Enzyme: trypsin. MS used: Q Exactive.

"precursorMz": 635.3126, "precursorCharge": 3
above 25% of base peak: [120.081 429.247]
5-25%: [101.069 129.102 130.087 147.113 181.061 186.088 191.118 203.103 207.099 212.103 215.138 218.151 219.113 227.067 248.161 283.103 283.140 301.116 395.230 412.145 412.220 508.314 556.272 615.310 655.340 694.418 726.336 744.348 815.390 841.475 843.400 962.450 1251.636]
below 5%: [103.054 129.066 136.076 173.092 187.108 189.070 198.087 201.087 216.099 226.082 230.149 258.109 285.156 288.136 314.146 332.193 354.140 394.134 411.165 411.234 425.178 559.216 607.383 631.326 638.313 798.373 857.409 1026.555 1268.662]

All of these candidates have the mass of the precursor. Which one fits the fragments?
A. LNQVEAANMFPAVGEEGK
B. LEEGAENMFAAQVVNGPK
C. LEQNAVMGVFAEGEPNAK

Answer: C

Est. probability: 0.99
Peak labels: {"147.113": "y1", "218.151": "y2", "332.193": "y3", "429.247": "y4", "615.310": "y6", "744.348": "y7", "815.390": "y8", "962.450": "y9", "556.272": "b5", "655.340": "b6", "843.400": "b8", "129.102": "y1-H2O", "130.087": "y1-NH3", "411.234": "y4-H2O", "412.220": "y4-NH3", "726.336": "y7-H2O", "638.313": "b6-NH3", "215.138": "a2", "173.092": "internal AE-CO", "186.088": "internal NA", "189.070": "internal MG", "191.118": "internal FA-CO", "201.087": "internal AE", "212.103": "internal PN", "219.113": "internal FA", "258.109": "internal EQ", "283.140": "internal PNA", "285.156": "internal NAV", "288.136": "internal VMG", "314.146": "internal QNA", "120.081": "immonium F"}
Probably mixed in: QDGQFSVLFTK, 2+, precursor 635.33. Ions: y2 248.161, b3 301.116, y3 395.230, y4 508.314, y5 607.383, y6 694.418, y7 841.475, y9 1026.555